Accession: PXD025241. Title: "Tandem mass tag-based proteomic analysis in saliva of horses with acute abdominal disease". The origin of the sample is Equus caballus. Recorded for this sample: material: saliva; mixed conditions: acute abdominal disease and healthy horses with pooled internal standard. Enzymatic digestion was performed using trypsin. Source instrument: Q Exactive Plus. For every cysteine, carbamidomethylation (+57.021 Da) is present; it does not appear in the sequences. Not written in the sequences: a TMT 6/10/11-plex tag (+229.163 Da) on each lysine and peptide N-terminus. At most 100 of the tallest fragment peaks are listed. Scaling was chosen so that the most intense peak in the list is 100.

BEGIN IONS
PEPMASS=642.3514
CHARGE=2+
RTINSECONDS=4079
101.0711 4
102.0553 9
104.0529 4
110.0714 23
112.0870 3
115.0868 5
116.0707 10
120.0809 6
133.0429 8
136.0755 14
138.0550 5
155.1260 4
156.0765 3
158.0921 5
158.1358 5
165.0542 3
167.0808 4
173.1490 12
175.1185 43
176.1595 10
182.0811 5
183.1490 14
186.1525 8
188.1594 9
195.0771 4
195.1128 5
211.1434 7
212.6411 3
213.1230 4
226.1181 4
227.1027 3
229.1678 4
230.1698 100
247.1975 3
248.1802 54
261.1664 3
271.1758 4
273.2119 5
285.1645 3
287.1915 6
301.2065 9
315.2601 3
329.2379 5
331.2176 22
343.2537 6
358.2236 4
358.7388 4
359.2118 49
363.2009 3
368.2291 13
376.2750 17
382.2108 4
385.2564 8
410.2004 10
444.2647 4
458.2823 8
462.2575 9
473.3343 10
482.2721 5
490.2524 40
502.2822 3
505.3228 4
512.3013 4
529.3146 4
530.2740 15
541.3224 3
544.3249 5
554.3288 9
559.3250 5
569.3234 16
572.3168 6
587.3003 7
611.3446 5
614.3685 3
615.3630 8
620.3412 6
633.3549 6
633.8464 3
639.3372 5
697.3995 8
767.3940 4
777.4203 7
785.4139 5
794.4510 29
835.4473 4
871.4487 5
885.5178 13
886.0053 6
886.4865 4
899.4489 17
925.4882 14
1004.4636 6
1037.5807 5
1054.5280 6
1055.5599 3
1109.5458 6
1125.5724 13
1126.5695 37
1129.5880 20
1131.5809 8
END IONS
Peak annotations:
immonium E	102.0553
immonium M	104.0529
immonium R-NH3	112.0870
y1-NH3	158.0921
y1	175.1185
whole tag	230.1698
y2-NH3	271.1758
a1	331.2176
b1	359.2118
y3-NH3	368.2291
y3	385.2564
int(PPTN)	410.2004
a2	462.2575
y4-NH3	482.2721
b2	490.2524
b3	587.3003
int(PPTNPI)	620.3412
y6	697.3995
b5-H2O	767.3940
y7-NH3	777.4203
b5	785.4139
y7	794.4510
a6	871.4487
b6	899.4489
y8	925.4882
Proposed peptide: EMPPTNPIR, firm, 99%
PTMs: only the fixed ones; Mass error: -1.9 ppm; Matched intensity: 43%; Bond coverage: 6 of 8; Observed mass: 1282.688 Da